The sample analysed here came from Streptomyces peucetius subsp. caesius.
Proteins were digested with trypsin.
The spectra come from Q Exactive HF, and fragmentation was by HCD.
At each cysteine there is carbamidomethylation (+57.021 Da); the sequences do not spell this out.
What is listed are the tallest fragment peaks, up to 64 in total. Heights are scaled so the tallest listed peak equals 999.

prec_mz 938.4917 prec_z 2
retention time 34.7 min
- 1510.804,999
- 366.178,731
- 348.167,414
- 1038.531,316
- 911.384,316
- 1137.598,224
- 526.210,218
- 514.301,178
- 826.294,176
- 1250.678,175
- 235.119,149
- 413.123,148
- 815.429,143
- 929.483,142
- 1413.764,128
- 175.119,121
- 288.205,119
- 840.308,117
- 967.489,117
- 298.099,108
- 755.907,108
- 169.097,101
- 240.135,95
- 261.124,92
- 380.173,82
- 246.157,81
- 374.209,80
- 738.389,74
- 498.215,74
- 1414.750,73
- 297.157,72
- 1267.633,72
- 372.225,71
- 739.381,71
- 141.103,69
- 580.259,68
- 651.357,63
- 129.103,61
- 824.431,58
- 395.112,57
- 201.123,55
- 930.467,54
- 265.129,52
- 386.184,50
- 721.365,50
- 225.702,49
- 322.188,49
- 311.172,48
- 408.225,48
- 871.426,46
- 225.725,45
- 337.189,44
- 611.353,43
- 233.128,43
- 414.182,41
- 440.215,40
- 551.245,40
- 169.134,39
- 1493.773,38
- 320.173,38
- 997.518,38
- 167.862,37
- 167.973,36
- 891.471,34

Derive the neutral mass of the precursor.
1874.969 Da; that is (m/z − 1.00728) times 2.

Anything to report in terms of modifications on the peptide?
No.

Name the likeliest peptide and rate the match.
* EVHPYLVATQSHPELR (very high)

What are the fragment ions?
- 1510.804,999 [y13]
- 366.178,731 [b3]
- 348.167,414 [b3-H2O]
- 1038.531,316 [y9]
- 911.384,316 [unknown]
- 1137.598,224 [y10]
- 526.210,218 [unknown]
- 514.301,178 [y4]
- 826.294,176 [unknown]
- 1250.678,175 [y11]
- 235.119,149 [int HP]
- 413.123,148 [unknown]
- 815.429,143 [y14-H2O^2]
- 929.483,142 [parent-H2O^2]
- 1413.764,128 [y12]
- 175.119,121 [y1]
- 288.205,119 [y2]
- 840.308,117 [unknown]
- 967.489,117 [y8]
- 298.099,108 [unknown]
- 755.907,108 [y13^2]
- 169.097,101 [unknown]
- 240.135,95 [unknown]
- 261.124,92 [int PY]
- 380.173,82 [unknown]
- 246.157,81 [unknown]
- 374.209,80 [int PYL]
- 738.389,74 [y6]
- 498.215,74 [unknown]
- 1414.750,73 [unknown]
- 297.157,72 [unknown]
- 1267.633,72 [unknown]
- 372.225,71 [unknown]
- 739.381,71 [b6]
- 141.103,69 [unknown]
- 580.259,68 [unknown]
- 651.357,63 [y5]
- 129.103,61 [unknown]
- 824.431,58 [y14^2]
- 395.112,57 [unknown]
- 201.123,55 [a2]
- 930.467,54 [unknown]
- 265.129,52 [unknown]
- 386.184,50 [unknown]
- 721.365,50 [b6-H2O]
- 225.702,49 [unknown]
- 322.188,49 [unknown]
- 311.172,48 [unknown]
- 408.225,48 [unknown]
- 871.426,46 [unknown]
- 225.725,45 [unknown]
- 337.189,44 [unknown]
- 611.353,43 [unknown]
- 233.128,43 [int PY-CO]
- 414.182,41 [unknown]
- 440.215,40 [unknown]
- 551.245,40 [unknown]
- 169.134,39 [unknown]
- 1493.773,38 [y13-NH3]
- 320.173,38 [unknown]
- 997.518,38 [unknown]
- 167.862,37 [unknown]
- 167.973,36 [unknown]
- 891.471,34 [b8-H2O]

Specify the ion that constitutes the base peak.
m/z 1510.804 is due to y13, that is, the last 13 residues (PYLVATQSHPELR), charge 1+.

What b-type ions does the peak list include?
b3 and b6.

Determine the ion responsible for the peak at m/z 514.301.
Peak at m/z 514.301, assigned y4: the last 4 residues (PELR), charge 1+.